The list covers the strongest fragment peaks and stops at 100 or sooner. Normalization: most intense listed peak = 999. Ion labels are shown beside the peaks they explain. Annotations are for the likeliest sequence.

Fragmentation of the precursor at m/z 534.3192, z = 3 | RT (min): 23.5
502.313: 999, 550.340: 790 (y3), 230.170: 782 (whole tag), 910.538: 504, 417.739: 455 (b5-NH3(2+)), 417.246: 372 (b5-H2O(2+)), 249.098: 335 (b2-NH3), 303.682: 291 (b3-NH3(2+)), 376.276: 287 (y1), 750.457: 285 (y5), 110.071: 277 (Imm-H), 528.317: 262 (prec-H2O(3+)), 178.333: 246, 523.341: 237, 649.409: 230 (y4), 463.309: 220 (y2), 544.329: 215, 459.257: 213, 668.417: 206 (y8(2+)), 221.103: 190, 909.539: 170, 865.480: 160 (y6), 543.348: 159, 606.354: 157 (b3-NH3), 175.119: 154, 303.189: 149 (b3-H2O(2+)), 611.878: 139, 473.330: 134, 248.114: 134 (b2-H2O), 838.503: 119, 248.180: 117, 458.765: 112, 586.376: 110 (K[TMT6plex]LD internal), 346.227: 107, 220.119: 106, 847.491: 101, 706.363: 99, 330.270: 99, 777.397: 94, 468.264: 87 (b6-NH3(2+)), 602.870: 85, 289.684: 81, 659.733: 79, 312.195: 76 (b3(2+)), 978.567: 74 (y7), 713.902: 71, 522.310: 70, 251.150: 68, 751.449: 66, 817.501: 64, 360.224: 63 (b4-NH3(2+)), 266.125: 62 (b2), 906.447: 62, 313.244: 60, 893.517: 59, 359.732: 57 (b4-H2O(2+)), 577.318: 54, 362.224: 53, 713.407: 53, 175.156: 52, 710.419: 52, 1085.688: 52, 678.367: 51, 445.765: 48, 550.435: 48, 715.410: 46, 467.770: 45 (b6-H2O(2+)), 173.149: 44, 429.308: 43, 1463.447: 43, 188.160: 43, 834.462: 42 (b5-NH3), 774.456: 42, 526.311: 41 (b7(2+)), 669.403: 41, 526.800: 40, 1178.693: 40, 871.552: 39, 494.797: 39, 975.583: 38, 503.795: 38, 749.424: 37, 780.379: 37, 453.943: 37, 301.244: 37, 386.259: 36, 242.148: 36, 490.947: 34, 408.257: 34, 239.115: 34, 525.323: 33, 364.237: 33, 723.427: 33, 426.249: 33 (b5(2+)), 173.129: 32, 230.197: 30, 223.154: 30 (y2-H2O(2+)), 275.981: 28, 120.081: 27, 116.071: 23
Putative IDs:
#1 QHK[TMT6plex]LDTVSSK[TMT6plex] - secure
Modifications: a TMT 6/10/11-plex tag on K3 and a TMT 6/10/11-plex tag on K10; Theoretical neutral mass: 1599.9350 Da; Mass error: +0.5 ppm; Matched intensity: 48%; Cleavages seen: 8 of 9; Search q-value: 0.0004; Precursor neutral mass: 1599.936 Da

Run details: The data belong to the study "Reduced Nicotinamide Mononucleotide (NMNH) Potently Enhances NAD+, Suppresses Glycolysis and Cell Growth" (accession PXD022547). Derived from Homo sapiens. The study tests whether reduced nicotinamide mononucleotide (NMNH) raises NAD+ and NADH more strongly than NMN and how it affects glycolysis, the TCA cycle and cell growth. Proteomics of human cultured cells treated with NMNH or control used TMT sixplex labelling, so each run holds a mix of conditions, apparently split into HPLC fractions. The sample: material: cultured cells. Proteolytic enzyme: trypsin. Acquired on Orbitrap Fusion Lumos with HCD.